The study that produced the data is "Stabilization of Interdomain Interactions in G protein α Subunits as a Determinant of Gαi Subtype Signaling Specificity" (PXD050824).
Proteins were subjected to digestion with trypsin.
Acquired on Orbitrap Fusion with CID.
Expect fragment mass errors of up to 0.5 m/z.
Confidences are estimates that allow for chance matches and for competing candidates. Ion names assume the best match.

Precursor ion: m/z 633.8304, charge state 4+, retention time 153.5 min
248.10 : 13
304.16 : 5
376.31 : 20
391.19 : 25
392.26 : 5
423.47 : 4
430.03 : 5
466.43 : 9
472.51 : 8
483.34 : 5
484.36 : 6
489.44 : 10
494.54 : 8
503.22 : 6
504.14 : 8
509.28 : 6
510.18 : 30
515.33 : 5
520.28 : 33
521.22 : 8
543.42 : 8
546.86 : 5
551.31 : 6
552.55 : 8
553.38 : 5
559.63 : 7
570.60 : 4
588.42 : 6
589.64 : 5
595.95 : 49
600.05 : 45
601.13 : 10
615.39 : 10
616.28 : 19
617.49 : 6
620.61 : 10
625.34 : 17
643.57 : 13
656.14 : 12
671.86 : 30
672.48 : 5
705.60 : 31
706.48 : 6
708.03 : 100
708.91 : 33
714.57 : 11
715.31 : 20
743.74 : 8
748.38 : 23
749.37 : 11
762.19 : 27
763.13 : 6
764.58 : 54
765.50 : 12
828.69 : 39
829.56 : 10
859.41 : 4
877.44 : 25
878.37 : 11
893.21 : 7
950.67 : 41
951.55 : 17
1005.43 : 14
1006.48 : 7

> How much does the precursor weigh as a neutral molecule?
2531.292 Da, i.e. (m/z − 1.00728) × 4.

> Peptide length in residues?
Residues: 19.

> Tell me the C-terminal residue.
Residue: arginine (R).

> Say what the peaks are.
304.16 y2
391.19 y3
392.26 y3 iso1
520.28 y4
521.22 y4 iso1
543.42 b7++
600.05 b8++
615.39 y10-H2O++ or y5-H2O
616.28 y5-NH3
643.57 b9++
708.03 b10++
748.38 y6
749.37 y6 iso1
764.58 b11++
828.69 b12++
859.41 y7-H2O
877.44 y7
878.37 y7 iso1
893.21 b13++
950.67 b14++
1005.43 y8
1006.48 y8 iso1

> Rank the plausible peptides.
- (+229.16)-IRELESQISELQEDLESER (confidence 99%)